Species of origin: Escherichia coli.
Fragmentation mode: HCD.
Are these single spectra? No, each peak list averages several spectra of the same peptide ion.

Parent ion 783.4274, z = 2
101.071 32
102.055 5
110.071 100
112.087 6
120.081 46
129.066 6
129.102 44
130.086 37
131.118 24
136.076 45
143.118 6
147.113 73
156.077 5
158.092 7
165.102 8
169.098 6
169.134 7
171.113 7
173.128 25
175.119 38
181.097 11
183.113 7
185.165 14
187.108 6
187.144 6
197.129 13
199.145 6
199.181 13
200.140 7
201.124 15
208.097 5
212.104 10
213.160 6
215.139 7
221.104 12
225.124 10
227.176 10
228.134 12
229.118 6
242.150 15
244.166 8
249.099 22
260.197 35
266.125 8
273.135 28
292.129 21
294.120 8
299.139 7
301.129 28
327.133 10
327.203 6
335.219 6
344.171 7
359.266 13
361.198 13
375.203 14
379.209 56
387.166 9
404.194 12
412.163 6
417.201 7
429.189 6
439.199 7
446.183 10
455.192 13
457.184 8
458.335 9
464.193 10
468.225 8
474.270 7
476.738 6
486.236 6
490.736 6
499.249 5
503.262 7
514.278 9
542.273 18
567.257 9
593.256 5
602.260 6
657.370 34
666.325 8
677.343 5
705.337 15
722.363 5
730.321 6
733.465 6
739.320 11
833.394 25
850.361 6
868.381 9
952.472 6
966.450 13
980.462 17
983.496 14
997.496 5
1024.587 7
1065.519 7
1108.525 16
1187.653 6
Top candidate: LQHYYQFQVVIK, high
PTMs: none | Formula: C76H112N18O18 | Monoisotopic mass: 1564.8402 Da | Share of listed intensity explained: 64% | Bond coverage: 10 of 11 | Species: Escherichia coli | Residues whose order the peaks leave open: L1-Q2
Annotated peaks: 101.071 [Q immonium]; 110.071 [H immonium]; 120.081 [F immonium]; 129.102 [y1-H2O]; 130.086 [y1-NH3]; 136.076 [Y immonium]; 147.113 [y1]; 185.165 [internal VI-CO]; 199.145 [internal VV]; 200.140 [internal QV-CO]; 213.160 [internal VI]; 225.124 [b2-NH3]; 228.134 [internal QV]; 242.150 [b2]; 260.197 [y2]; 266.125 [internal QH]; 273.135 [internal HY-CO]; 292.129 [internal YQ]; 299.139 [internal YY-CO]; 301.129 [internal HY]; 327.133 [internal YY]; 327.203 [internal QVV]; 359.266 [y3]; 361.198 [b3-H2O]; 375.203 [internal FQV]; 379.209 [b3]; 404.194 [internal QFQ]; 417.201 [b6++]; 429.189 [internal QHY]; 439.199 [internal YQF]; 455.192 [internal YYQ]; 458.335 [y4]; 464.193 [internal HYY]; 474.270 [internal FQVV]; 490.736 [b7++]; 503.262 [internal QFQV]; 514.278 [a4]; 542.273 [b4]; 567.257 [internal YQFQ]; 602.260 [internal YYQF]; 677.343 [a5]; 705.337 [b5]; 733.465 [y6]; 833.394 [b6]; 952.472 [a7]; 980.462 [b7]; 1024.587 [y8]; 1108.525 [b8]; 1187.653 [y9]